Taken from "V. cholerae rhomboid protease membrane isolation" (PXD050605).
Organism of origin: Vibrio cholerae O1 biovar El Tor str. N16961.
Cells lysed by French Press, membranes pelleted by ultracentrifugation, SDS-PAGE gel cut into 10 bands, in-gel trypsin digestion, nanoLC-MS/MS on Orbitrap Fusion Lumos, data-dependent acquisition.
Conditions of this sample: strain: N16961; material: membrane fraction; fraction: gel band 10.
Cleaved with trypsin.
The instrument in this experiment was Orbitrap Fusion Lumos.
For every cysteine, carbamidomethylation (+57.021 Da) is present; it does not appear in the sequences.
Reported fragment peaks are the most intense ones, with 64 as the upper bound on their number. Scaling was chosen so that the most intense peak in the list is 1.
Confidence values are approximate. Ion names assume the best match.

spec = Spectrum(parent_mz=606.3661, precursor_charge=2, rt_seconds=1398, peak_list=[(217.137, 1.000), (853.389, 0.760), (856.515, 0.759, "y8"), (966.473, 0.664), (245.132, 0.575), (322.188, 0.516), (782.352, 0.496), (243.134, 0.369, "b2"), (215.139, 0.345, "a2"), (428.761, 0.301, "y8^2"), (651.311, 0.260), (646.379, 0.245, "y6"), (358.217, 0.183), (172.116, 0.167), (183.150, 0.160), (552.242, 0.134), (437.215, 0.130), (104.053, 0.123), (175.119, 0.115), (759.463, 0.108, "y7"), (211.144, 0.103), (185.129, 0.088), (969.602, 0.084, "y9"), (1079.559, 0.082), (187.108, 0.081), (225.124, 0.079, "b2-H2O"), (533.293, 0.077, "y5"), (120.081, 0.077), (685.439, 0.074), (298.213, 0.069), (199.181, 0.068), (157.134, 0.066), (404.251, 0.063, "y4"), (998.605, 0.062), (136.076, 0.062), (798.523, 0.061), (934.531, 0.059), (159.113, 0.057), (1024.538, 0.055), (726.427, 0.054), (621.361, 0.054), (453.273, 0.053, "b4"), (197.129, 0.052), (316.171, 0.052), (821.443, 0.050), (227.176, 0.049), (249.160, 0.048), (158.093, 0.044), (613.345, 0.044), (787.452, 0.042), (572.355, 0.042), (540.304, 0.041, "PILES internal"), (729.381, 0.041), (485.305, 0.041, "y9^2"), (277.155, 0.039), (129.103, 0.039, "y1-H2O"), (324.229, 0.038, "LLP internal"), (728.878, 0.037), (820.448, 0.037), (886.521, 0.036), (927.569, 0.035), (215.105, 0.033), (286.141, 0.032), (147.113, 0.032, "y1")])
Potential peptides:
1. ELLPILESVAK, probability 99%
Calculated monoisotopic mass: 1210.7173 Da; Bonds covered: 7 of 10; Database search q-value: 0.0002; Source protein: Chaperonin GroEL 2 (groEL2, Q9KLC6); Position in protein: 232-242; Observed mass: 1210.718 Da; Order taken from the database: E1-L2, S8-A10
Likely interfering peptide: MLLAMVDDFR, 2+, precursor 605.80. Ions: 175.119 = y1, 245.132 = b2, 322.188 = y2, 358.217 = b3, 437.215 = y3, 552.242 = y4, 651.311 = y5, 782.352 = y6, 853.389 = y7, 966.473 = y8, 1079.559 = y9